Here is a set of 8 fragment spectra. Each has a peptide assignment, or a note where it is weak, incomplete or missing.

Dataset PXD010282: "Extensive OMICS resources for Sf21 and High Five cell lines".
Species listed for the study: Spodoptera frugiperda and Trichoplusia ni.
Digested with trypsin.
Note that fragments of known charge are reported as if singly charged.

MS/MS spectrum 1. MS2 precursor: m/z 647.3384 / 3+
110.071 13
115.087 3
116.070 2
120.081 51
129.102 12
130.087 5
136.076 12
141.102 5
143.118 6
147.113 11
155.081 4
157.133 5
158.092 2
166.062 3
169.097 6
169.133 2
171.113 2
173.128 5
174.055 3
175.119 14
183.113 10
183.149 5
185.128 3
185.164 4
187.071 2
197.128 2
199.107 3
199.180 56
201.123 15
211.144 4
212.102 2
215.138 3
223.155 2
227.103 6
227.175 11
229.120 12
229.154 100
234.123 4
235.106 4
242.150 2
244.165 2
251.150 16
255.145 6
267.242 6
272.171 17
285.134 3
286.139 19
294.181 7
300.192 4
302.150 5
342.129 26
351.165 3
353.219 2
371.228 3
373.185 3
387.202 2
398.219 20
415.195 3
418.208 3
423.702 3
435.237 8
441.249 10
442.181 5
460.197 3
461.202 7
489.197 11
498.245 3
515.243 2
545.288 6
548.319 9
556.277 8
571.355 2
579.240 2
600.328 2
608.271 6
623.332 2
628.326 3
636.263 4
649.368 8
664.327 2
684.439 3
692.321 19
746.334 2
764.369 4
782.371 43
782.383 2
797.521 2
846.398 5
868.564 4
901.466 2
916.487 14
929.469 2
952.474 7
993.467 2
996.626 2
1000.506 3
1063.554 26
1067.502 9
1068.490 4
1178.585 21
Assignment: LHFFM[Oxidation]PGFAPLTSRGSR isolated at M+3
Chance of being right: 55%
Other possibilities: another sequence or form (45%)
Fragment matches:
m/z 175.119: y1+
m/z 251.150: b2+
m/z 398.219: b3+
m/z 545.288: b4+
m/z 692.321: b5+
m/z 846.398: b7+
m/z 423.702: b7++
m/z 993.467: b8+
m/z 158.092: y1-NH3+
m/z 302.150: y3-NH3+
m/z 628.326: b5-CH4SO+
m/z 929.469: b8-CH4SO+
m/z 1000.506: b9-CH4SO+
m/z 223.155: a2+
m/z 664.327: a5+
m/z 110.071: immonium H
m/z 120.081: immonium F

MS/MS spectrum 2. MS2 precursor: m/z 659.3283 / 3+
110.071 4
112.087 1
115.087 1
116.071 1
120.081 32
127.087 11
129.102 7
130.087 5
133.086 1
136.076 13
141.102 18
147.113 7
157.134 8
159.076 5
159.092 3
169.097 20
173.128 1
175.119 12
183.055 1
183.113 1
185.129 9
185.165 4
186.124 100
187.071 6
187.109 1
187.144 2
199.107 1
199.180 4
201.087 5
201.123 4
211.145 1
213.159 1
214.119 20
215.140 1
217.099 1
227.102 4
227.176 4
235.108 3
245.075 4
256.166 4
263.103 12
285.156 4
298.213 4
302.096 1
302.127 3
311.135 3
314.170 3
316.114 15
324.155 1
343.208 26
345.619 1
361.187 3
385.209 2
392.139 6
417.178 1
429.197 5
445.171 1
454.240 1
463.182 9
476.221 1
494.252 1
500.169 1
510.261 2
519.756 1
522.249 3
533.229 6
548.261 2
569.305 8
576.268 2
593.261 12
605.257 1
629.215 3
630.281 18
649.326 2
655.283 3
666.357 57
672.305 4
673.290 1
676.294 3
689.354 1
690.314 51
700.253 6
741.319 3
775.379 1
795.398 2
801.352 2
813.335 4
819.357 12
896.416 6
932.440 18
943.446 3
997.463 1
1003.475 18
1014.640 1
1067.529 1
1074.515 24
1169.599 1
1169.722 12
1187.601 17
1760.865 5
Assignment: NVFDEAILAALEPPEPAR with an aluminium ion in place of three protons (+23.958 Da); the site is not settled
Chance of being right: 90%
Fragment matches:
m/z 175.119: y1+
m/z 343.208: y3+
m/z 569.305: y5+
m/z 285.156: y5++
m/z 666.357: y6+
m/z 819.357: y7+
m/z 932.440: y8+
m/z 1003.475: y9+
m/z 1074.515: y10+
m/z 1187.601: y11+
m/z 214.119: b2+
m/z 361.187: b3+
m/z 605.257: b5+
m/z 676.294: b6+
m/z 454.240: y4-H2O+
m/z 649.326: y6-NH3+
m/z 801.352: y7-H2O+
m/z 1169.599: y11-H2O+
m/z 186.124: a2+
m/z 141.102: internal PA-CO
m/z 157.134: internal AI-CO
m/z 169.097: internal PA
m/z 185.129: internal AI
m/z 199.107: internal PE-CO
m/z 199.180: internal IL-CO
m/z 201.087: internal EA
m/z 227.102: internal PE
m/z 227.176: internal IL
m/z 235.108: internal FD-CO
m/z 245.075: internal DE
m/z 256.166: internal LAA
m/z 263.103: internal FD
m/z 298.213: internal AIL
m/z 314.170: internal EAI
m/z 316.114: internal DEA
m/z 324.155: internal PPE
m/z 429.197: internal DEAI
m/z 463.182: internal FDEA
m/z 112.087: immonium R-NH3
m/z 120.081: immonium F

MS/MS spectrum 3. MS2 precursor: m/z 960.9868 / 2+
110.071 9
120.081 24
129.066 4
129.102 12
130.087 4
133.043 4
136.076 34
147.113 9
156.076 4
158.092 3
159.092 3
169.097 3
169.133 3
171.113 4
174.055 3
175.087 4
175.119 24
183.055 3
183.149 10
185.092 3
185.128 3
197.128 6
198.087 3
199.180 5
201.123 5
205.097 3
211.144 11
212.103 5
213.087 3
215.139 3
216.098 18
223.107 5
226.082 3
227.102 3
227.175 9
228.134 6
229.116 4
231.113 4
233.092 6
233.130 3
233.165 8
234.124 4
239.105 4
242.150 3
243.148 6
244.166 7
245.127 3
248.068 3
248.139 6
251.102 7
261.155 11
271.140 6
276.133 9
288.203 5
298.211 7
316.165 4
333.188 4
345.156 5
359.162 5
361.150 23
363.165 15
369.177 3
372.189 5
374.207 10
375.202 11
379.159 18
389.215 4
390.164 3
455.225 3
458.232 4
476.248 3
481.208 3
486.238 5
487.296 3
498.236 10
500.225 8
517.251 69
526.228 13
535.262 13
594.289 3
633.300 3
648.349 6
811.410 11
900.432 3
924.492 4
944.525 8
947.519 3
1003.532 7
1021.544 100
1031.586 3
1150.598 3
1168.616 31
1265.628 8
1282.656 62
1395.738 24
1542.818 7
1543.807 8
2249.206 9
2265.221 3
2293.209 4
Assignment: YSQFINFPIYLW[Oxidation]ASR
Chance of being right: 90%
Precursor mass error: +1.1 ppm
Share of listed intensity explained: 70%
Order not fixed by the main ion series: Y1-S2, A13-S14
Fragment matches:
m/z 175.119: y1+
m/z 333.188: y3+
m/z 535.262: y4+
m/z 648.349: y5+
m/z 811.410: y6+
m/z 924.492: y7+
m/z 1021.544: y8+
m/z 1168.616: y9+
m/z 1282.656: y10+
m/z 1395.738: y11+
m/z 1542.818: y12+
m/z 251.102: b2+
m/z 379.159: b3+
m/z 526.228: b4+
m/z 900.432: b7+
m/z 158.092: y1-NH3+
m/z 245.127: y2-NH3+
m/z 316.165: y3-NH3+
m/z 517.251: y4-H2O+
m/z 1003.532: y8-H2O+
m/z 1150.598: y9-H2O+
m/z 1265.628: y10-NH3+
m/z 233.092: b2-H2O+
m/z 361.150: b3-H2O+
m/z 223.107: a2+
m/z 498.236: a4+
m/z 183.149: internal PI-CO
m/z 198.087: internal SQ-H2O
m/z 211.144: internal PI
m/z 216.098: internal SQ
m/z 228.134: internal IN
m/z 248.139: internal QF-CO
m/z 276.133: internal QF
m/z 345.156: internal SQF-H2O
m/z 363.165: internal SQF
m/z 374.207: internal PIY
m/z 375.202: internal FIN
m/z 389.215: internal QFI
m/z 476.248: internal SQFI
m/z 120.081: immonium F
m/z 136.076: immonium Y
m/z 159.092: immonium W

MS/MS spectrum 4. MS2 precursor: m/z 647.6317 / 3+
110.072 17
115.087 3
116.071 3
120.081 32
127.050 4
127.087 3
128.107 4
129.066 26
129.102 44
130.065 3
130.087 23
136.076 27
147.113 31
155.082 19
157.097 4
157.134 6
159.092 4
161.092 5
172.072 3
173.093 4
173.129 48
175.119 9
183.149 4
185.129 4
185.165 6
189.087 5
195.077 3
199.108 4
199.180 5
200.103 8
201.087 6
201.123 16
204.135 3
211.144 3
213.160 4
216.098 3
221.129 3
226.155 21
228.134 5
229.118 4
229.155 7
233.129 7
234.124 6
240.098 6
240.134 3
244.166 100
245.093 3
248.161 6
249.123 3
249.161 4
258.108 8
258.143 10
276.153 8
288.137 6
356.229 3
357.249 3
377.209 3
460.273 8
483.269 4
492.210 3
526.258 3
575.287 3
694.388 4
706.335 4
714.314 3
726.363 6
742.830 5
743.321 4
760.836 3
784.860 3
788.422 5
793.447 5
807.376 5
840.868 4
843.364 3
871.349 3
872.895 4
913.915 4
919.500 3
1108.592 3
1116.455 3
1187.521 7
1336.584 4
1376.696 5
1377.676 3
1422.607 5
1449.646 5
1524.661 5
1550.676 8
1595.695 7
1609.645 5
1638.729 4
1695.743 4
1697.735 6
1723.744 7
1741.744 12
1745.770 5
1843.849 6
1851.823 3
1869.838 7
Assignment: AGAEYIVESTGVFTTTEK + a calcium ion in place of two protons (+37.947 Da) (site open)
Chance of being right: 90%
Fragment matches:
m/z 147.113: y1+
m/z 276.153: y2+
m/z 377.209: y3+
m/z 726.363: y6+
m/z 1336.584: y12+
m/z 1869.838: y17+
m/z 129.066: b2+
m/z 200.103: b3+
m/z 492.210: b5+
m/z 871.349: b8+
m/z 1116.455: b11+
m/z 129.102: y1-H2O+
m/z 130.087: y1-NH3+
m/z 258.143: y2-H2O+
m/z 1595.695: y14-NH3+
m/z 1851.823: y17-H2O+
m/z 240.098: internal GAE-H2O
m/z 258.108: internal GAE
m/z 120.081: immonium F
m/z 136.076: immonium Y

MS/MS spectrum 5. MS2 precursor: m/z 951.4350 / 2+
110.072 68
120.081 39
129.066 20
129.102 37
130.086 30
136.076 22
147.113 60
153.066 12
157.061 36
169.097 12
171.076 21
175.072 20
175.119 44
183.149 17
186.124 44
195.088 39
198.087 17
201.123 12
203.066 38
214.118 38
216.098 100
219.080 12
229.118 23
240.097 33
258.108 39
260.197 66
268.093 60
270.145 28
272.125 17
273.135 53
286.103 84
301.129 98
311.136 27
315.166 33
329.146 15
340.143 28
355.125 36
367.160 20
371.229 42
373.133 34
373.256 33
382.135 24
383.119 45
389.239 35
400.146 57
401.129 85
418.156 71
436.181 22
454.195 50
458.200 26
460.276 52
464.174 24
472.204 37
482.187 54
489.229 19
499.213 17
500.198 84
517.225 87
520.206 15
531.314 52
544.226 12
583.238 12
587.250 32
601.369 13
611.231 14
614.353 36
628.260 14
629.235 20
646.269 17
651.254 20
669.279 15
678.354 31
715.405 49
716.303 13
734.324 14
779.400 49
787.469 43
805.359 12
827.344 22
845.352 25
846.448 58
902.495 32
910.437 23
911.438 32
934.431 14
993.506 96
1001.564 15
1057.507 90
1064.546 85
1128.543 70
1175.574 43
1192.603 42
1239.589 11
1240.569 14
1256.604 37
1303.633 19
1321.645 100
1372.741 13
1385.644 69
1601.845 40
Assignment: N[Deamidated]STNVEQAFMTM[Oxidation]AAEIK
Chance of being right: 98%
Precursor mass error: +0.4 ppm
Share of listed intensity explained: 50%
Order not fixed by the main ion series: N1-S2, T3-N4
Fragment matches:
m/z 147.113: y1+
m/z 260.197: y2+
m/z 389.239: y3+
m/z 460.276: y4+
m/z 531.314: y5+
m/z 678.354: y6+
m/z 779.400: y7+
m/z 910.437: y8+
m/z 1057.507: y9+
m/z 1128.543: y10+
m/z 1256.604: y11+
m/z 1385.644: y12+
m/z 203.066: b2+
m/z 418.156: b4+
m/z 517.225: b5+
m/z 646.269: b6+
m/z 129.102: y1-H2O+
m/z 130.086: y1-NH3+
m/z 371.229: y3-H2O+
m/z 614.353: y6-CH4SO+
m/z 993.506: y9-CH4SO+
m/z 1064.546: y10-CH4SO+
m/z 1192.603: y11-CH4SO+
m/z 1321.645: y12-CH4SO+
m/z 286.103: b3-H2O+
m/z 400.146: b4-H2O+
m/z 401.129: b4-NH3+
m/z 499.213: b5-H2O+
m/z 500.198: b5-NH3+
m/z 628.260: b6-H2O+
m/z 629.235: b6-NH3+
m/z 175.072: a2+
m/z 489.229: a5+
m/z 272.125: internal AAE
m/z 311.136: internal EQA-H2O
m/z 315.166: internal TNV
m/z 329.146: internal EQA
m/z 120.081: immonium F

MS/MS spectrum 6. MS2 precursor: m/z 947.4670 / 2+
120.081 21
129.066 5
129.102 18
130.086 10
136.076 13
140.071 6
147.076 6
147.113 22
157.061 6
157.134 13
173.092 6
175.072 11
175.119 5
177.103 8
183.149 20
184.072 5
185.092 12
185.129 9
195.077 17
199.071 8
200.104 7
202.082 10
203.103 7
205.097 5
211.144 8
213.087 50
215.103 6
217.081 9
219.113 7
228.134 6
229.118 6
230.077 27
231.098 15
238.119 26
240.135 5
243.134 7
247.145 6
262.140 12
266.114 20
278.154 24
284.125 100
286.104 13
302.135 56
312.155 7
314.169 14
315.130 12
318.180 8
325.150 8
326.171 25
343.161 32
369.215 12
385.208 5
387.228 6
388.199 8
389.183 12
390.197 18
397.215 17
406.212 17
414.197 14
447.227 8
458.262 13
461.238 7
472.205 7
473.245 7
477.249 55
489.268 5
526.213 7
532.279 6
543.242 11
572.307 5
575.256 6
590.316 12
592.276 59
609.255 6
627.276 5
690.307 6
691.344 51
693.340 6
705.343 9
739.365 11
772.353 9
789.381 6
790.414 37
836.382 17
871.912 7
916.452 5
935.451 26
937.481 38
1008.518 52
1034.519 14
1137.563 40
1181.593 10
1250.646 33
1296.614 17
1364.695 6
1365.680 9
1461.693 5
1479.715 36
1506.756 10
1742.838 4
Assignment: ETALN[Deamidated]NLEAFVVDAQMK
Chance of being right: 60%
Other possibilities: ETALNN[Deamidated]LEAFVVDAQMK (35%)
Fragment matches (top candidate):
m/z 147.113: y1+
m/z 278.154: y2+
m/z 406.212: y3+
m/z 477.249: y4+
m/z 592.276: y5+
m/z 691.344: y6+
m/z 790.414: y7+
m/z 937.481: y8+
m/z 1008.518: y9+
m/z 1137.563: y10+
m/z 1250.646: y11+
m/z 1364.695: y12+
m/z 1479.715: y13+
m/z 231.098: b2+
m/z 302.135: b3+
m/z 129.102: y1-H2O+
m/z 130.086: y1-NH3+
m/z 388.199: y3-H2O+
m/z 389.183: y3-NH3+
m/z 575.256: y5-NH3+
m/z 1461.693: y13-H2O+
m/z 213.087: b2-H2O+
m/z 284.125: b3-H2O+
m/z 739.365: b7-H2O+
m/z 203.103: a2+
m/z 157.134: internal AL-CO
m/z 173.092: internal TA
m/z 185.129: internal AL
m/z 200.104: internal AQ
m/z 202.082: internal N[Deamidated]N-CO
m/z 215.103: internal VD
m/z 219.113: internal AF
m/z 228.134: internal NL
m/z 229.118: internal LN[Deamidated]
m/z 230.077: internal N[Deamidated]N
m/z 243.134: internal LE
m/z 247.145: internal FV
m/z 314.169: internal LEA
m/z 315.130: internal DAQ
m/z 318.180: internal AFV
m/z 343.161: internal LN[Deamidated]N
m/z 385.208: internal VVDA
m/z 414.197: internal ALN[Deamidated]N
m/z 447.227: internal EAFV
m/z 461.238: internal LEAF
m/z 472.205: internal N[Deamidated]NLE
m/z 120.081: immonium F

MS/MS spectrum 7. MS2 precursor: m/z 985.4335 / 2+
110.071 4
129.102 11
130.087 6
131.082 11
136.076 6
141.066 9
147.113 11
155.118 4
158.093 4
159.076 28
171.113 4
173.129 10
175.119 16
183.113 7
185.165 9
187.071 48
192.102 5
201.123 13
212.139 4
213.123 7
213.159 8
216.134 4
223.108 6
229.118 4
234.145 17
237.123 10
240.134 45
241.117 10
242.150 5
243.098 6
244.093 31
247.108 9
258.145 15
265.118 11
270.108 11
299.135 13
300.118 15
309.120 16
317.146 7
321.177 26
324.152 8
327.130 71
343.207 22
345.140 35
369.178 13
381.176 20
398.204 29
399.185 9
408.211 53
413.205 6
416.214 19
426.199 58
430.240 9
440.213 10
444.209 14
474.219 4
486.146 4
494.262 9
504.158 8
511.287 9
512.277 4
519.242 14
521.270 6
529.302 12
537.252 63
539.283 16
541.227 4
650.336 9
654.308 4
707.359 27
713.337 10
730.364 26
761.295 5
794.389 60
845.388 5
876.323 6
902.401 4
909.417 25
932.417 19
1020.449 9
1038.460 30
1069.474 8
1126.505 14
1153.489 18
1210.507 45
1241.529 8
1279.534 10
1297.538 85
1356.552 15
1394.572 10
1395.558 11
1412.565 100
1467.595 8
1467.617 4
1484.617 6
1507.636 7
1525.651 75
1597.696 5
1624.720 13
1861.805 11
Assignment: GEGTVLDSGDEDSGIESSSK isolated at M+1
Chance of being right: 99%
Share of listed intensity explained: 68%
Order not fixed by the main ion series: G1-E2
Fragment matches:
m/z 147.113: y1+
m/z 234.145: y2+
m/z 321.177: y3+
m/z 408.211: y4+
m/z 537.252: y5+
m/z 650.336: y6+
m/z 707.359: y7+
m/z 794.389: y8+
m/z 909.417: y9+
m/z 1038.460: y10+
m/z 1153.489: y11+
m/z 1210.507: y12+
m/z 1297.538: y13+
m/z 1412.565: y14+
m/z 1525.651: y15+
m/z 1624.720: y16+
m/z 187.071: b2+
m/z 244.093: b3+
m/z 345.140: b4+
m/z 444.209: b5+
m/z 129.102: y1-H2O+
m/z 130.087: y1-NH3+
m/z 216.134: y2-H2O+
m/z 519.242: y5-H2O+
m/z 1020.449: y10-H2O+
m/z 1279.534: y13-H2O+
m/z 1507.636: y15-H2O+
m/z 327.130: b4-H2O+
m/z 426.199: b5-H2O+
m/z 539.283: b6-H2O+
m/z 654.308: b7-H2O+
m/z 159.076: a2+
m/z 317.146: a4+
m/z 416.214: a5+
m/z 171.113: internal GI
m/z 173.129: internal TV-CO
m/z 183.113: internal TV-H2O
m/z 185.165: internal VL-CO
m/z 201.123: internal TV
m/z 213.159: internal VL
m/z 229.118: internal LD
m/z 240.134: internal GTV-H2O
m/z 258.145: internal GTV

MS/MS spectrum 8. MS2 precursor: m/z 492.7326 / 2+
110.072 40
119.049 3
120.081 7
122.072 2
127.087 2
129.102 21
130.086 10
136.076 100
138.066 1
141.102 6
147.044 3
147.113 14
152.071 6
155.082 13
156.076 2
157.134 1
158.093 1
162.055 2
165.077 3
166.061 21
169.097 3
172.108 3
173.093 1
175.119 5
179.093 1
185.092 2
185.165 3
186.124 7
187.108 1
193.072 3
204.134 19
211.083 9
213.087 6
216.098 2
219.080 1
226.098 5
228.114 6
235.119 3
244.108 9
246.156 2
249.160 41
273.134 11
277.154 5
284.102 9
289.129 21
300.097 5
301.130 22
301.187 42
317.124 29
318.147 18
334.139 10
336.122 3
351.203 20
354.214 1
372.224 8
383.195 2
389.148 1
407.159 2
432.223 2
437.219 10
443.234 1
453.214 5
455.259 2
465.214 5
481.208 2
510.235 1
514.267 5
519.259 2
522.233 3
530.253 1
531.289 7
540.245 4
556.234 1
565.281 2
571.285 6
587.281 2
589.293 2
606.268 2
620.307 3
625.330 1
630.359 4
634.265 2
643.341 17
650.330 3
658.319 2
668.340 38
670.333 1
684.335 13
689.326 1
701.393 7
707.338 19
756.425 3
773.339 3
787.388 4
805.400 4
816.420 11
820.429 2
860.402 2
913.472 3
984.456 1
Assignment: none found